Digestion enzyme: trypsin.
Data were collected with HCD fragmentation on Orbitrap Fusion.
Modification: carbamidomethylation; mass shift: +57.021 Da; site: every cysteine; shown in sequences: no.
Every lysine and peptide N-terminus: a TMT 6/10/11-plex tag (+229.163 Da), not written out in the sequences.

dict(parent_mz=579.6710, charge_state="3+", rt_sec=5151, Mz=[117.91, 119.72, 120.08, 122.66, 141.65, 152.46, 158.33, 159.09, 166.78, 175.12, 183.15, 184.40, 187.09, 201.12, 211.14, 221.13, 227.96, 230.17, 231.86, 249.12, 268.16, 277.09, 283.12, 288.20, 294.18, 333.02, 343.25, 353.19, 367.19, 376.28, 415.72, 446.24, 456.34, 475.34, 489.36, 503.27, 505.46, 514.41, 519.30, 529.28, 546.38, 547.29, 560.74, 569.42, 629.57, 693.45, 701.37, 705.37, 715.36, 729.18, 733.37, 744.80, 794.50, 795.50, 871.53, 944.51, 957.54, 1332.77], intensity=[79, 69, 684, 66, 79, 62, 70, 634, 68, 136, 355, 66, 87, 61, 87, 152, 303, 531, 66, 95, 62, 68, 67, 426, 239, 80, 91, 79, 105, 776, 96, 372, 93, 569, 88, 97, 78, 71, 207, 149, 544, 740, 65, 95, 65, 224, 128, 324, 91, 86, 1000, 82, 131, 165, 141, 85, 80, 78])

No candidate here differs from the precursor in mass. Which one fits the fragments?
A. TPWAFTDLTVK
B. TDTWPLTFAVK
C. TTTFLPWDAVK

B (TDTWPLTFAVK). Matches (b and y ions) = 2 for A, 8 for B and 3 for C.

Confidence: very strong
Fragment ions: 120.08 Imm-F, 159.09 Imm-W, 183.15 int PL-CO, 211.14 int PL, 221.13 int TF-CO, 230.17 whole tag, 249.12 int TF, 376.28 y1, 446.24 b2, 475.34 y2, 519.30 a3, 529.28 b3-H2O, 546.38 y3, 547.29 b3, 693.45 y4, 705.37 a4, 715.36 b4-H2O, 733.37 b4, 794.50 y5